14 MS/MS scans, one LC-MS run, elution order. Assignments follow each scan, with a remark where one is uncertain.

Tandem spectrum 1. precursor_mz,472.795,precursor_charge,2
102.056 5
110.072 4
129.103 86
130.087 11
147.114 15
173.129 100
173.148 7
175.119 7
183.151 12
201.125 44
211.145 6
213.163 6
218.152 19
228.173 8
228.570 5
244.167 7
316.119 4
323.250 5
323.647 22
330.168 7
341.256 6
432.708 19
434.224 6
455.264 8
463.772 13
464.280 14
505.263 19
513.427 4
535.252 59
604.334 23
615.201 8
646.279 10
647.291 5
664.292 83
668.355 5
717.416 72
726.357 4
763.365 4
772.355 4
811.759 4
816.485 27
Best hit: KVIVASEAK
Estimated probability: 0.99
Other contenders: none
Marked peaks: 102.056 immonium E | 129.103 y1-H2O | 130.087 y1-NH3 | 147.114 y1 | 201.125 y2-NH3 | 211.145 b2-NH3 | 218.152 y2 | 228.173 b2 | 323.250 b3-H2O | 330.168 y3-NH3 | 341.256 b3 | 434.224 y4 | 464.280 prec-NH3(2+) | 505.263 y5 | 604.334 y6 | 717.416 y7 | 816.485 y8

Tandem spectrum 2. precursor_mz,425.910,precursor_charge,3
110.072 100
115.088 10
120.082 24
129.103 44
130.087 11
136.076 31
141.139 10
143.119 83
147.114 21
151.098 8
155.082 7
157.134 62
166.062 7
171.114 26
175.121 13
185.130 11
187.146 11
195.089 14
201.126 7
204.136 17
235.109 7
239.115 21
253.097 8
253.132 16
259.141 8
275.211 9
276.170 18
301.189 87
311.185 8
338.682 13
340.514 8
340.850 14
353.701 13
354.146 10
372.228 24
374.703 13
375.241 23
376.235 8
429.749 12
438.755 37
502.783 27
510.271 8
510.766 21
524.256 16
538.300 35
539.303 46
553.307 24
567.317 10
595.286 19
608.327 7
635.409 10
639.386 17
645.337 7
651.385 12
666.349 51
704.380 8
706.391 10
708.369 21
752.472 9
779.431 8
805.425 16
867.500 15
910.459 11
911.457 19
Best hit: AVTHDLAT(-h2o)LAPGK
Estimated probability: 0.85
Other contenders: anything else, 0.15
Marked peaks: 110.072 immonium H | 129.103 y1-H2O | 130.087 y1-NH3 | 143.119 a2 | 147.114 y1 | 151.098 y3(2+) | 171.114 b2 | 204.136 y2 | 301.189 y3 | 372.228 y4 | 502.783 y10(2+) | 553.307 y11(2+) | 639.386 y7 | 708.369 b7 | 752.472 y8 | 867.500 y9

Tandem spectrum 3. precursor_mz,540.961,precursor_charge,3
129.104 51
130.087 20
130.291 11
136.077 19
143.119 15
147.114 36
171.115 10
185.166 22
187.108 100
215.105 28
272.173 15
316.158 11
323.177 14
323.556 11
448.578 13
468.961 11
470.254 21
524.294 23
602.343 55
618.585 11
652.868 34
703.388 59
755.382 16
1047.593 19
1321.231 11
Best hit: DVTTGVSAADRVTTVK via the M+1 peak
Estimated probability: 0.90
Other contenders: none
Marked peaks: 129.104 y1-H2O | 130.087 y1-NH3 | 147.114 y1 | 187.108 a2 | 215.105 b2 | 316.158 b3 | 524.294 y10(2+) | 602.343 y12(2+) | 652.868 y13(2+) | 703.388 y14(2+) | 1047.593 y10

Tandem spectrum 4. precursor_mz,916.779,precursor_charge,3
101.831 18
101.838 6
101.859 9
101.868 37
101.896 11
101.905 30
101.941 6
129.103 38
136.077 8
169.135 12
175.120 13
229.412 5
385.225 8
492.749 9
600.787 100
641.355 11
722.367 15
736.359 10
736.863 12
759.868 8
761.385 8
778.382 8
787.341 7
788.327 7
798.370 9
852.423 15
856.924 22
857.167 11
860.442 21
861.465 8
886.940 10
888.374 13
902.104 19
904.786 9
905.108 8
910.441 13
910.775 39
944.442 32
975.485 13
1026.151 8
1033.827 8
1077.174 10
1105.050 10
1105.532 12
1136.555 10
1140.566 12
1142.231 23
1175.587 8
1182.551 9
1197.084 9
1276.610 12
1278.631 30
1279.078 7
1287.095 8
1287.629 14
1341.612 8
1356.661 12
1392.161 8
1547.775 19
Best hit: LRDRAENETDTGITAEDVSEQIER via the M+1 peak
Estimated probability: 0.90
Other contenders: none
Marked peaks: 175.120 y1 | 385.225 b3 | 492.749 b8(2+) | 600.787 b10(2+) | 736.359 b13(2+) | 736.863 b13(2+) M+1 | 761.385 y6 | 778.382 b14-NH3(2+) | 860.442 y7 | 886.940 b16(2+) | 910.441 prec-H2O(3+) | 910.775 prec-NH3(3+) | 944.442 b17(2+) | 975.485 y8 | 1182.551 b10-H2O | 1276.610 y11 | 1287.095 b23(2+) | 1341.612 b12-NH3 | 1547.775 y14

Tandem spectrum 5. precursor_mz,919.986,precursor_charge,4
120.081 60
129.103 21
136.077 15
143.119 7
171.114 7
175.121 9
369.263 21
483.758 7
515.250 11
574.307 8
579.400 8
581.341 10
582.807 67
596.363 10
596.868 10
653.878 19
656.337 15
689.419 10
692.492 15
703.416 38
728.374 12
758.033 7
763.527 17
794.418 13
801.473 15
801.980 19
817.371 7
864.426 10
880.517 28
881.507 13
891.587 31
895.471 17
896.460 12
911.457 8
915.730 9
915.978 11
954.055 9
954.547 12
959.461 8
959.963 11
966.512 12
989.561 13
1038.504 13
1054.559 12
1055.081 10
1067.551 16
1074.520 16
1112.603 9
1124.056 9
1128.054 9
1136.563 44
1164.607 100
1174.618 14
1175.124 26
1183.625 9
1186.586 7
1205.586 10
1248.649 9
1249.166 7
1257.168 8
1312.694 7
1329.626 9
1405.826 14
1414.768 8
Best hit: VIRPILAQKGDDVPVSAFAEN(deam)GSFPTATAQYEKR
Estimated probability: 0.95
Other contenders: none
Marked peaks: 120.081 immonium F | 136.077 immonium Y | 175.121 y1 | 369.263 b3 | 483.758 y8(2+) | 579.400 b5 | 582.807 y10(2+) | 596.363 b11(2+) | 596.868 b11(2+) M+1 | 653.878 b12(2+) | 656.337 y11(2+) | 692.492 b6 | 703.416 b13(2+) | 728.374 y13(2+) | 758.033 y21(3+) | 763.527 b7 | 794.418 y6 | 801.473 b15(2+) | 801.980 b15(2+) M+1 | 880.517 b17(2+) | 891.587 b8 | 895.471 y7 | 915.730 prec-NH3(4+) | 915.978 prec-NH3(4+) M+1 | 954.055 b18(2+) | 959.461 y17(2+) | 959.963 y17(2+) M+1 | 966.512 y8 | 989.561 b19(2+) | 1038.504 y19(2+) | 1067.551 y9 | 1128.054 y21-NH3(2+) | 1136.563 y21(2+) | 1164.607 y10 | 1174.618 b23-H2O(2+) | 1175.124 b23-NH3(2+) | 1183.625 b23(2+) | 1248.649 b24-NH3(2+) | 1257.168 b24(2+) | 1329.626 y25(2+) | 1405.826 b13

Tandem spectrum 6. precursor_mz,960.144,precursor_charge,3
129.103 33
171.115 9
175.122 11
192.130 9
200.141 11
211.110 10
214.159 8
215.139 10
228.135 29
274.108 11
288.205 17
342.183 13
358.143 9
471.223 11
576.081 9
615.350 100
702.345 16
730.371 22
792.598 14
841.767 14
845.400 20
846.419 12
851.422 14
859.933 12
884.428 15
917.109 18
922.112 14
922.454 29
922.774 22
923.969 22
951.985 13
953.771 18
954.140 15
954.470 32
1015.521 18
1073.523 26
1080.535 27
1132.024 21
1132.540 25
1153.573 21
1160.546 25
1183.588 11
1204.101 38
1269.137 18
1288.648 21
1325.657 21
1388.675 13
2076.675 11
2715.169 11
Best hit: INNETFELAKQWDKSDIDDPTEIR via the M+1 peak
Estimated probability: 0.99
Other contenders: none
Marked peaks: 175.122 y1 | 200.141 a2 | 211.110 b2-NH3 | 228.135 b2 | 288.205 y2 | 342.183 b3 | 471.223 b4 | 615.350 y5 | 702.345 y12(2+) | 730.371 y6 | 845.400 y7 | 922.112 y23(3+) | 922.454 y23(3+) M+1 | 954.140 prec-NH3(3+) | 954.470 prec-NH3(3+) M+1 | 1015.521 y17(2+) | 1073.523 y9 | 1132.024 b19(2+) | 1153.573 y19(2+) | 1160.546 y10 | 1204.101 y20(2+) | 1288.648 b11 | 1325.657 y22(2+)

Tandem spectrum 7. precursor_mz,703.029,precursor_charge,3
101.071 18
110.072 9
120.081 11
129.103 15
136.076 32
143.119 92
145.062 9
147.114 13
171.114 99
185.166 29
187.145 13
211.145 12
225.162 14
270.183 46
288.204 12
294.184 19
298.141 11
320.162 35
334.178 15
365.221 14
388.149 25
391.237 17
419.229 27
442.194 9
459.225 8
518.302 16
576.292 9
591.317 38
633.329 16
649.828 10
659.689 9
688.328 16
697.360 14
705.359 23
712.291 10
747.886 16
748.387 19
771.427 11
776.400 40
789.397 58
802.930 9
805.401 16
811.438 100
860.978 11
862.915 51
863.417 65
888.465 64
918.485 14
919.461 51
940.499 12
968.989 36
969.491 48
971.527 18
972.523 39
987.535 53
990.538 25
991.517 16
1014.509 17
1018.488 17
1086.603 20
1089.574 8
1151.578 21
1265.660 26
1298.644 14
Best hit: no reliable match

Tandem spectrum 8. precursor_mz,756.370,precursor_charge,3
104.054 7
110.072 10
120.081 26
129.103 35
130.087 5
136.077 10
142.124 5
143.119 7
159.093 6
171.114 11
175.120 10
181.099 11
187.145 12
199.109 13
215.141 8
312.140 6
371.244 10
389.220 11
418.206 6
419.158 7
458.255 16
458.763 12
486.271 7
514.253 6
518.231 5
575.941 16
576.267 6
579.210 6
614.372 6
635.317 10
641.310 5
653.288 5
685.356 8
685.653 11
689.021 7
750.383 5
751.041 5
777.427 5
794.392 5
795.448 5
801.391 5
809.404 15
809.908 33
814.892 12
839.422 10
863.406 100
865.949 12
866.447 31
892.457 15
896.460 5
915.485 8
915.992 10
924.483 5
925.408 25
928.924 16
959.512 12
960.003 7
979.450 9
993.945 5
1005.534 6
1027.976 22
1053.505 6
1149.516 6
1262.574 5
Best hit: TPMNAIMGM(ox)ADLLADTPLTPR, carrying a sodium ion in place of a proton (+21.982 Da) at an undetermined site
Estimated probability: 0.20
Other contenders: TPMNAIM(ox)GMADLLADTPLTPR with a sodium ion in place of a proton (+21.982 Da); the site is not settled, 0.15; anything else, 0.65
The doubt is over which residue is modified.
Marked peaks for the leading candidate: 104.054 immonium M | 171.114 a2 | 175.120 y1 | 181.099 b2-H2O | 199.109 b2 | 312.140 b3-H2O | 892.457 y8 | 1005.534 y9 | 1262.574 b12

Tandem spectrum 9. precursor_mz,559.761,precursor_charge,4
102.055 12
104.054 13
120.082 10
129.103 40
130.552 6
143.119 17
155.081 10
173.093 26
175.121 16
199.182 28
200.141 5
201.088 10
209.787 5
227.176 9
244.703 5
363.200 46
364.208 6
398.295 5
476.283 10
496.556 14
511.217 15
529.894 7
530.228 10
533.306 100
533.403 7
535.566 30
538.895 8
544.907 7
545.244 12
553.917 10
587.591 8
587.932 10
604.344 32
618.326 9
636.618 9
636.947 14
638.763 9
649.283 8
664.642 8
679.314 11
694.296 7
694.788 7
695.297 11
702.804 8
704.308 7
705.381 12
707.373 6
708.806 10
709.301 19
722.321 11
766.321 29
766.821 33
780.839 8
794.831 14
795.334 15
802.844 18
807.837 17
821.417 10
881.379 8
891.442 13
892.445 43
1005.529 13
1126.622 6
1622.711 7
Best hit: AEKFAAMAEIMGENTAGLSTR + a calcium ion in place of two protons (+37.947 Da) (site open)
Estimated probability: 0.90
Other contenders: none
Marked peaks: 102.055 immonium E | 104.054 immonium M | 120.082 immonium F | 173.093 a2 | 175.121 y1 | 201.088 b2 | 363.200 y3 | 476.283 y4 | 533.306 y5 | 604.344 y6 | 618.326 b6 | 679.314 y19(3+) | 705.381 y7 | 708.806 y13(2+) | 709.301 b13(2+) | 722.321 y20(3+) | 766.321 b14(2+) | 766.821 b14(2+) M+1 | 807.837 b15-H2O(2+)

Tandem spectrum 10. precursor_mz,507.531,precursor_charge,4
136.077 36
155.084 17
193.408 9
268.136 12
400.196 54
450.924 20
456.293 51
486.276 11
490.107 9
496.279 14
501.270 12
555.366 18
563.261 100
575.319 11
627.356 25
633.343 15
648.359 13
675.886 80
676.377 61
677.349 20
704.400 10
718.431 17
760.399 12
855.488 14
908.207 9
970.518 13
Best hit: RQDYLPGLLDHYVPIAR via the M+1 peak
Estimated probability: 0.99
Other contenders: none
Marked peaks: 136.077 immonium Y | 155.084 int PG | 400.196 b3 | 450.924 y12(3+) | 456.293 y4 | 496.279 int PGLLD | 555.366 y5 | 563.261 b4 | 627.356 y11(2+) | 633.343 int PGLLDH | 675.886 y12(2+) | 718.431 y6 | 855.488 y7 | 970.518 y8

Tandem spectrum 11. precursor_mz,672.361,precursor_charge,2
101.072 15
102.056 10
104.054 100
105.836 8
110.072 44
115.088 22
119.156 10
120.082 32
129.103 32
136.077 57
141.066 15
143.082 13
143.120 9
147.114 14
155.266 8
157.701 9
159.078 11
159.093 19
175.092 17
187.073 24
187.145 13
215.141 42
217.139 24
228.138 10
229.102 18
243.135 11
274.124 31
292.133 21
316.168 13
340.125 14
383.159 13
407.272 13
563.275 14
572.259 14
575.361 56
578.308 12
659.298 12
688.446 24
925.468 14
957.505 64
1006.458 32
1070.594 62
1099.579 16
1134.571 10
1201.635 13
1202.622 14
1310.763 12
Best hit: AAMLD(-h2o)GDLPAFLK
Estimated probability: 0.45
Other contenders: AAMLDGD(-h2o)LPAFLK, 0.45
The doubt is over which residue is modified.
Marked peaks for the leading candidate: 104.054 immonium M | 115.088 a2 | 120.082 immonium F | 129.103 y1-H2O | 143.082 b2 | 147.114 y1 | 274.124 b3 | 316.168 int PAF | 383.159 int LD(-h2o)GD | 407.272 y3 | 575.361 y5 | 688.446 y6 | 957.505 y9 | 1070.594 y10 | 1201.635 y11

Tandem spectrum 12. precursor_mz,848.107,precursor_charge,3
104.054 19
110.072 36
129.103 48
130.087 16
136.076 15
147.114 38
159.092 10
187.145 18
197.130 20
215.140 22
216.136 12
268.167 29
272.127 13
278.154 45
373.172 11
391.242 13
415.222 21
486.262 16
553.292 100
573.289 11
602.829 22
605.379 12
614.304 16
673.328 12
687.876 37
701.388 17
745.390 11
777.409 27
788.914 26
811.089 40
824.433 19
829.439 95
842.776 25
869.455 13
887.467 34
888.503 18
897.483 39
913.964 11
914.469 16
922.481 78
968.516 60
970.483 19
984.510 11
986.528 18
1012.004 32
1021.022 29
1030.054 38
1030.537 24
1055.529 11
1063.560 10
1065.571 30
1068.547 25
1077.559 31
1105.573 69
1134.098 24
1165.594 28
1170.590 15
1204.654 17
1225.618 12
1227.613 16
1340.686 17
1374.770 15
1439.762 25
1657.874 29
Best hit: no peptide assigned

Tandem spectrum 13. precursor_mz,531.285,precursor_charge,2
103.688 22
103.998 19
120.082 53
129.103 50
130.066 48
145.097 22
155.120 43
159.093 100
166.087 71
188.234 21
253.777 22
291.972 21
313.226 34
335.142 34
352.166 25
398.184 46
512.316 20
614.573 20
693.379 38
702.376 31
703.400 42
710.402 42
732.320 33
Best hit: KLAPWNWF
Estimated probability: 0.55
Other contenders: anything else, 0.45
Marked peaks: 120.082 immonium F | 159.093 immonium W | 166.087 y1 | 313.226 b3 | 352.166 y2 | 398.184 int PWN | 693.379 b6-NH3 | 710.402 b6 | 732.320 y5-NH3

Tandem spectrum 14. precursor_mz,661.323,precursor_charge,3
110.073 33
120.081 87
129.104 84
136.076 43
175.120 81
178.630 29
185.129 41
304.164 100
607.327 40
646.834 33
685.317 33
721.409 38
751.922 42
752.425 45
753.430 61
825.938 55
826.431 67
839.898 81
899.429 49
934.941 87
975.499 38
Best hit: LAEALDGLGETLAASLDER and a calcium ion in place of two protons (+37.947 Da), position not fixed by the fragments
Estimated probability: 0.40
Other contenders: anything else, 0.60
Marked peaks: 175.120 y1 | 185.129 b2 | 304.164 y2 | 685.317 y13(2+) | 899.429 y17(2+) | 934.941 y18(2+) | 975.499 y9

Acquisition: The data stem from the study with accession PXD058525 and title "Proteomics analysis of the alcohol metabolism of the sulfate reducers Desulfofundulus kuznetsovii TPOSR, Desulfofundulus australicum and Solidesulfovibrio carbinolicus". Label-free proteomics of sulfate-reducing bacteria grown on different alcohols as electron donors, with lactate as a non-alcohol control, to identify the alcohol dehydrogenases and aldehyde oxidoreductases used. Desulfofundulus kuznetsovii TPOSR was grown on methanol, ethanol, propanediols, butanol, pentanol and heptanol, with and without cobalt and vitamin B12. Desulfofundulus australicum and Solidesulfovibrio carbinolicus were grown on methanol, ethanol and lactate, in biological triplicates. The sample: material: cells; genotype: wild type; treatment: electron donor: methanol; dose: 20 mM; medium: sulfate basal medium with cobalt and vitamin B12; time: mid-exponential phase. Digestion: trypsin. MS2 spectra: HCD, acquired on Orbitrap Exploris 480.